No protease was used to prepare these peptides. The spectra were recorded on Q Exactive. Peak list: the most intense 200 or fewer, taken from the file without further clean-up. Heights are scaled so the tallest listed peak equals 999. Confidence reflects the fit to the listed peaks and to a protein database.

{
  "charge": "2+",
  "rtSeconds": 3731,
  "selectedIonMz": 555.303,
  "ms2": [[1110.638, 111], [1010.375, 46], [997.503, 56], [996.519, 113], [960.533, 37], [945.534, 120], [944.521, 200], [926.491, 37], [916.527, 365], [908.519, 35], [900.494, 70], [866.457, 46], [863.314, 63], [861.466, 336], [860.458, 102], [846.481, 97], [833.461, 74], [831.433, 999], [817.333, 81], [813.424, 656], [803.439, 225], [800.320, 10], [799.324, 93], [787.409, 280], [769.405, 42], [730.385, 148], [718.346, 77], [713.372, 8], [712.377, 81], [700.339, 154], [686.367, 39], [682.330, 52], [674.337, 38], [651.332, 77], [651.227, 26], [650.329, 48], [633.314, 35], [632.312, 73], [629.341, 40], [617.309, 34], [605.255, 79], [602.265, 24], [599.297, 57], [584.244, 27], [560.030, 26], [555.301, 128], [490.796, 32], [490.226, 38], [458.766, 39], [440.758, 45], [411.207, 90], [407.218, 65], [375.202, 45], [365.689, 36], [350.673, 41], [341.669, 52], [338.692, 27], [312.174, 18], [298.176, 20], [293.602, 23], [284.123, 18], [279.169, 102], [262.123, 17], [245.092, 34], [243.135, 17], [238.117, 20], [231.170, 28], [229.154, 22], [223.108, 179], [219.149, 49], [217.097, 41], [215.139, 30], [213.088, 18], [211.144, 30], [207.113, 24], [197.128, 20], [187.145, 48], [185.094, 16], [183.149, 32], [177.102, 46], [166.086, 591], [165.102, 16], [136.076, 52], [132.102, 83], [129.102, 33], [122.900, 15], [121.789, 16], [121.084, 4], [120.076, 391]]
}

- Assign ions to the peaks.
  166.086 -> y1; 279.169 -> y2; 996.519 -> y8; 211.144 -> b2; 629.341 -> b5; 730.385 -> b6; 831.433 -> b7; 944.521 -> b8; 712.377 -> b6-H2O; 713.372 -> b6-NH3; 813.424 -> b7-H2O; 407.218 -> b7-H2O++; 183.149 -> a2; 803.439 -> a7; 916.527 -> a8; 555.301 -> prec++; 718.346 -> int. PRDFTT

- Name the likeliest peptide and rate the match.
  IPRDFTTLF - near certain

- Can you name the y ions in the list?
  y1, y2 and y8.

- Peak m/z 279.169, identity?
  The signal at m/z 279.169 corresponds to y2, namely the last 2 residues (LF), charge 1+.

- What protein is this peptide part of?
  Intraflagellar transport protein 52 homolog (IFT52, Q9Y366), residues 283 to 291.

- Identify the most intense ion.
  It is b7 at m/z 831.433: the first 7 residues (IPRDFTT), charge 1+.